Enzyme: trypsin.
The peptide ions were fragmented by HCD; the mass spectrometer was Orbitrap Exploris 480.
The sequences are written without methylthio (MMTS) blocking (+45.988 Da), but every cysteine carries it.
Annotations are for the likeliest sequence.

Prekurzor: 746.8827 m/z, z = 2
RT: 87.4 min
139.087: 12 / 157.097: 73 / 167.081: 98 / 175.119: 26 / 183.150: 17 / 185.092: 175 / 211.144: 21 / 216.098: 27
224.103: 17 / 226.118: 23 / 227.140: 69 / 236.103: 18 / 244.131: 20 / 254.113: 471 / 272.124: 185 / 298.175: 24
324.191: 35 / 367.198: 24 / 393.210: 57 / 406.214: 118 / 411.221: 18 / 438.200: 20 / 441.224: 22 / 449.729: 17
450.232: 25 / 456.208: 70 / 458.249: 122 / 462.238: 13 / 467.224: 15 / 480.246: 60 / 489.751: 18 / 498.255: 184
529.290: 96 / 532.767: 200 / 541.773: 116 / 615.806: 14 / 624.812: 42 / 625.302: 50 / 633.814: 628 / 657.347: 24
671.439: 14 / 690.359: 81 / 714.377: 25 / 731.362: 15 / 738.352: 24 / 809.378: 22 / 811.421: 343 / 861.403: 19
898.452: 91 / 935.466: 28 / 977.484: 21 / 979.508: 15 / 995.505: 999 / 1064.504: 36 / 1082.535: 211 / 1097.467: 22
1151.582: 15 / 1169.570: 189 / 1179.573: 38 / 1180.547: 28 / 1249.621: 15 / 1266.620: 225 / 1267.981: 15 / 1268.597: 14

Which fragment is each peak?
175.119  y1 +R
458.249  y3 +PW
529.290  y4 +A
657.347  y5 +Q
811.421  y7 +PG
406.214  y7++
898.452  y8 +S
449.729  y8++
995.505  y9 +P
1082.535  y10 +S
541.773  y10++
1169.570  y11 +S
1266.620  y12 +P
633.814  y12++
690.359  y13++ +L
227.140  b2 +(+42.01)-AL
324.191  b3 +P
411.221  b4 +S
498.255  b5 +S
441.224  y3-NH3
977.484  y9-H2O
532.767  y10-H2O++
624.812  y12-H2O++
625.302  y12-NH3++
393.210  b4-H2O
480.246  b5-H2O
157.097  int(PS-CO)
167.081  int(PS-H2O)
183.150  int(LP-CO)
185.092  int(PS)
211.144  int(LP)
254.113  int(PSS-H2O)
272.124  int(PSS)
298.175  int(LPS)
456.208  int(PSSPS)
467.224  int(PSPGQ)

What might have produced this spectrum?
(+42.01)-ALPSSPSPGQAPWR
Assignment confidence: 99%
Not ruled out: none close

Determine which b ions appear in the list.
b2, b3, b4 and b5.